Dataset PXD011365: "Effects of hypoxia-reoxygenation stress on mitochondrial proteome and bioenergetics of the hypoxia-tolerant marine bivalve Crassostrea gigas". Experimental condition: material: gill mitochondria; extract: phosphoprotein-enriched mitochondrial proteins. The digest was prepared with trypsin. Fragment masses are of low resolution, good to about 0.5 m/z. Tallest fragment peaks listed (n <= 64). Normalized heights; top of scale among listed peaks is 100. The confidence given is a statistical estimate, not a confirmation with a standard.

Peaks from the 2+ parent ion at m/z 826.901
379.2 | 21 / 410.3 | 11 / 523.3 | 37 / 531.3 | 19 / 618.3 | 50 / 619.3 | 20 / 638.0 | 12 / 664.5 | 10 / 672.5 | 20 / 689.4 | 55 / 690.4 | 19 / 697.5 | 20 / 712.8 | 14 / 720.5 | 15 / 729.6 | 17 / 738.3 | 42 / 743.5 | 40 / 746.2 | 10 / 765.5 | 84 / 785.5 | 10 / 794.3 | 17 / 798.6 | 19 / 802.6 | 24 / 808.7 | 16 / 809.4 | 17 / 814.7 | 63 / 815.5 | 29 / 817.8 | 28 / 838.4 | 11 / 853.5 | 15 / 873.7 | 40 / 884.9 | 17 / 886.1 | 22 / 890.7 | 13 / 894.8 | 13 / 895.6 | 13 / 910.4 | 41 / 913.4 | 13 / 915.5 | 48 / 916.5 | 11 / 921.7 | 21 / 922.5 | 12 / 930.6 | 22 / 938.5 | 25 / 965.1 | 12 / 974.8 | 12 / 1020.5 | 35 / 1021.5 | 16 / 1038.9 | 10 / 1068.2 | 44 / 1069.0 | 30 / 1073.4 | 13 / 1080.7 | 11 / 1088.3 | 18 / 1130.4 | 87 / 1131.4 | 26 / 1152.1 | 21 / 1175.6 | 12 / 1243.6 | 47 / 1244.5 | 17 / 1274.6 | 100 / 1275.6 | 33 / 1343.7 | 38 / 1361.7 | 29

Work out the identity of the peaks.
| m/z | ion |
|---|---|
| 379.2 | y3 |
| 738.3 | y6 |
| 853.5 | y7 |
| 910.4 | y8 |
| 1073.4 | y9 |
| 1130.4 | y10 |
| 1243.6 | y11 |
| 410.3 | b4 |
| 523.3 | b5 |
| 743.5 | b7 |
| 915.5 | b9 |
| 1175.6 | b11 |
| 1274.6 | b12 |
| 1361.7 | b13 |
| 1343.7 | b13-H2O |
| 817.8 | precursor-H2O 2+ |
| 916.5 | b9 M+1 |
| 1131.4 | y10 M+1 |
| 1244.5 | y11 M+1 |
| 1275.6 | b12 M+1 |

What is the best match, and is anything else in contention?
QLPAIGYGDPYVSWS
Match confidence: 0.98

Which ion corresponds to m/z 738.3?
Ion y6 is the peak at m/z 738.3: the last 6 residues (PYVSWS), charge 1+.